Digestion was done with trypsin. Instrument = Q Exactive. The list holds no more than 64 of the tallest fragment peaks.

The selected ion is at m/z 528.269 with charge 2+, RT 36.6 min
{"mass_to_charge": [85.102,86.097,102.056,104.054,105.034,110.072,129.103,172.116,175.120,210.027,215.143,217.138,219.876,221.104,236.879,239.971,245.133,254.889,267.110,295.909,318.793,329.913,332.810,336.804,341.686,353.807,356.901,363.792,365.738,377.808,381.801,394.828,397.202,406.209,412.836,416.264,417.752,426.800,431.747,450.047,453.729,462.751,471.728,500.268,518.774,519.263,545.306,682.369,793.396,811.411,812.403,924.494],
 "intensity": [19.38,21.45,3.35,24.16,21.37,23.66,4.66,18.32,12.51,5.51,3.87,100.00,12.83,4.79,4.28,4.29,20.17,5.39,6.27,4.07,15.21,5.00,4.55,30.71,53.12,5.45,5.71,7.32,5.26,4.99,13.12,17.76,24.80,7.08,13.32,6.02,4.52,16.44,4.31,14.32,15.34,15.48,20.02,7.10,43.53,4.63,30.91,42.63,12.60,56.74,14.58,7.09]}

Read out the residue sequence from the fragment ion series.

Precursor (2+) at m/z 528.269: neutral mass 1054.523 Da.

y fragments, read from the C-terminus, starting with one water and one proton (19.018):
y1 175.120: +156.102 = R
y3 416.264: +241.144 = a gap that fits L/I + Q (order open)
y4 545.306: +129.042 = E
y5 682.369: +137.063 = H
y6 811.411: +129.042 = E
y7 924.494: +113.083 = L/I
Going from the last y ion to the whole peptide (MH+): 131.04 = M

What the steps support is MLEHE[241.144 Da]R; they leave the rest open. Each L may be isoleucine.

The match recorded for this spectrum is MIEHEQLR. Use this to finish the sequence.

QL accounts for the 241.144 gap (calc. 241.143).
Calculated mass 1054.523 Da; observed 1054.523 Da.

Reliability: 0.99
Peak labels: 217.138 a(2), 811.411 y(6), 341.686 y(5)^2, 682.369 y(5), 545.306 y(4), 397.202 y(6)-H2O^2, 104.054 imm. M, 110.072 imm. H, 86.097 imm. L/I, 245.133 b(2), 462.751 y(7)^2, 793.396 y(6)-H2O, 175.120 y(1), 924.494 y(7), 406.209 y(6)^2, 267.110 internal EH, 416.264 y(3), 519.263 parent-H2O^2, 102.056 imm. E